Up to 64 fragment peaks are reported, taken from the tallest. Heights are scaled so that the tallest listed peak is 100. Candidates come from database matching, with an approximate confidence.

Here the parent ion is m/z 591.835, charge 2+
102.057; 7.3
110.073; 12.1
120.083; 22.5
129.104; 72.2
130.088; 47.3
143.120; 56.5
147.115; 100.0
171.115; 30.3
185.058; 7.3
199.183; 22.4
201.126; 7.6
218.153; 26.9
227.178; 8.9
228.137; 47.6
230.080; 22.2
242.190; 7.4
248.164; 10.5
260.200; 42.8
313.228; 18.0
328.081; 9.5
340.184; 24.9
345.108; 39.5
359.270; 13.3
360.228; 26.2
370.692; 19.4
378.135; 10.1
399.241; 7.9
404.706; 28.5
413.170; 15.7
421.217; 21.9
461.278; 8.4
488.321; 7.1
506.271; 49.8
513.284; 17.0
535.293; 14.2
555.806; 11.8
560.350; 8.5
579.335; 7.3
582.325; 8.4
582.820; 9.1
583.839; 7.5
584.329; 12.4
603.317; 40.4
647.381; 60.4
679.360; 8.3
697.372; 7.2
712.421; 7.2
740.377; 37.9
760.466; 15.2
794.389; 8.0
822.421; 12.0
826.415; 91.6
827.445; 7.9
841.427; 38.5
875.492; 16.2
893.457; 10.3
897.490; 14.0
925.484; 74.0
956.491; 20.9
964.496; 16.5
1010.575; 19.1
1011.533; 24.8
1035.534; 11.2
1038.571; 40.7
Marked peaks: y4 488.321; y6 +SH 712.421; y7 +D 827.445; y8 +E 956.491; y9++ +L 535.293; b2 +IL 227.178; a2 199.183; immonium E 102.057; immonium H 110.073
Candidate: ILEDSHLVTR 90%
Modifications: none
Calculated monoisotopic mass: 1181.6404 Da
Intensity explained: 7%
Backbone bonds with an ion: 5 of 9
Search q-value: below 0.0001
Observed mass: 1181.655 Da
Stretches of unproven order: S5-H6, L7-R10

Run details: The sample: material: bacterial cells; medium: meat simulation medium; time: exponential growth phase. Protease: trypsin. Instrument = Q Exactive HF-X; fragmentation = HCD.